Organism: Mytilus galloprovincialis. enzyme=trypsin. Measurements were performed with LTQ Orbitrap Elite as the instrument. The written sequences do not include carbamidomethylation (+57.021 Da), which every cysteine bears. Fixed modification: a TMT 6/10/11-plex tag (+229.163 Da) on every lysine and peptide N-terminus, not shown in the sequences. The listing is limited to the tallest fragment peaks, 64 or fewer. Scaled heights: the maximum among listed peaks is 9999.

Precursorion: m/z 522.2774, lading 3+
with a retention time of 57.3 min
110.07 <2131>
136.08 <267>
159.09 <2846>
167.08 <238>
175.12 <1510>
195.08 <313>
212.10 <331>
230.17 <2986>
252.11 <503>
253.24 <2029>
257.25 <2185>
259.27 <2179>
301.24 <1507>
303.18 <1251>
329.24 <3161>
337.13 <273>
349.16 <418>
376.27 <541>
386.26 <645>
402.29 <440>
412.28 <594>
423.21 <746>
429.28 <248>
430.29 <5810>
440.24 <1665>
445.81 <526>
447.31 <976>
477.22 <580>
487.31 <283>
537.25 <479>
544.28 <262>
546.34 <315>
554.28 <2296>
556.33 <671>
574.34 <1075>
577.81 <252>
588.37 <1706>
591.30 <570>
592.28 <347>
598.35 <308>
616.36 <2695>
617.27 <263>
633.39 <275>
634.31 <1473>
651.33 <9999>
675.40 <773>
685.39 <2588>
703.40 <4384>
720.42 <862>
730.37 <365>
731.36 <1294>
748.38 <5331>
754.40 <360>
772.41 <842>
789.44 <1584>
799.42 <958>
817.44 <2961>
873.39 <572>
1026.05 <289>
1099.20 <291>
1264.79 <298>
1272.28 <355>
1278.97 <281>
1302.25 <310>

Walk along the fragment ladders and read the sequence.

The precursor's neutral mass is 1563.810 Da, given m/z 522.2774 and charge 3+.

The y ladder begins at 19.018 (water plus a proton) and is read from the C-terminus:
y1 175.12: +156.10 = R
y ion 303.18: +128.06 = a gap consistent with Q, or A + G
y ion 440.24: +137.06 = H
y ion 554.28: +114.04 = N
y ion 651.33: +97.05 = P
y ion 748.38: +97.05 = P
Whole peptide (MH+) minus the last y ion: 816.44 = an unassigned stretch

For the b series, read from the N-terminus and start from a proton (1.007):
b1 329.24: +328.23 = V with the terminal +229.16
b2 430.29: +101.05 = T
b3 616.36: +186.07 = W
b4 703.40: +87.04 = S
b5 817.44: +114.04 = N

Combined: VTWSNPPNH[gap 128.06]R. These steps give only the mass of each gap.

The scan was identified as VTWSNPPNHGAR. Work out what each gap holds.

- GA: calculated 128.059, observed 128.06
Total: 1563.811 Da calculated, 1563.810 Da from the precursor.

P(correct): 99%
Fragment ions: [(110.07, "H immonium"), (159.09, "W immonium"), (175.12, "y1"), (212.10, "internal NP"), (230.17, "intact tag"), (252.11, "internal NH"), (301.24, "a1"), (303.18, "y3"), (329.24, "b1"), (349.16, "internal PNH"), (402.29, "a2"), (412.28, "b2-18"), (423.21, "y4-17"), (430.29, "b2"), (440.24, "y4"), (477.22, "internal PNHGA"), (537.25, "y5-17"), (554.28, "y5"), (588.37, "a3"), (598.35, "b3-18"), (616.36, "b3"), (634.31, "y6-17"), (651.33, "y6"), (675.40, "a4"), (685.39, "b4-18"), (703.40, "b4"), (731.36, "y7-17"), (748.38, "y7"), (789.44, "a5"), (799.42, "b5-18"), (817.44, "b5")]